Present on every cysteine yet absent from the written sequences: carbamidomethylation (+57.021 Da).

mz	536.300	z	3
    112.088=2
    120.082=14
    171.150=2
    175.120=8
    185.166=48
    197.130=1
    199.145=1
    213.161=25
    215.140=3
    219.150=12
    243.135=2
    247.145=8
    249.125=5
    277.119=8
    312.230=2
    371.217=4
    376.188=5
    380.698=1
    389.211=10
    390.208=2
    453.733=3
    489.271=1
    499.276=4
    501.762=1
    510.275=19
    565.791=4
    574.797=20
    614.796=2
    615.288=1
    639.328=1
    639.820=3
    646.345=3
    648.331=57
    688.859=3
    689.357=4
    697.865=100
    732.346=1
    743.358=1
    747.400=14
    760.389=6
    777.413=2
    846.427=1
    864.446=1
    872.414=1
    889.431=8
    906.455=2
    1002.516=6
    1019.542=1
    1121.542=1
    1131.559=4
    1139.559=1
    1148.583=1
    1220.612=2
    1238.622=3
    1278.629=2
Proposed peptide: LVVFELENFQGRR (99%)
Modifications: none; Elemental formula: C73H115N21O20; Protein match: Beta-crystallin B1 (CRYBB1, P53674); Residues: 61-73; Protein's organism: Homo sapiens
Annotation: imm R-NH3 112.09 | imm F 120.08 | int. VV-CO 171.15 | y1 175.12 | a2 185.17 | int. VV 199.15 | b2 213.16 | int. EL-CO 215.14 | int. VF-CO 219.15 | int. EL 243.14 | int. VF 247.15 | int. FE-CO 249.13 | int. FE 277.12 | b3 312.23 | y3-NH3 371.22 | int. VFE 376.19 | y6-NH3++ 380.70 | y6++ 389.21 | y7++ 453.73 | int. VFEL 489.27 | y4-NH3 499.28 | y8-NH3++ 501.76 | y8++ 510.28 | y9-H2O++ 565.79 | y9++ 574.80 | y10-H2O++ 639.33 | y10-NH3++ 639.82 | y5-NH3 646.35 | y10++ 648.33 | y11-H2O++ 688.86 | y11-NH3++ 689.36 | y11++ 697.87 | y12++ 747.40 | y6-NH3 760.39 | y6 777.41 | y7-NH3 889.43 | y7 906.46 | y8-NH3 1002.52 | y8 1019.54 | y9-NH3 1131.56 | y9 1148.58 | y10-NH3 1278.63

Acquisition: Origin (species): Homo sapiens. The protein sample was treated with trypsin for digestion. The fragments were produced by HCD.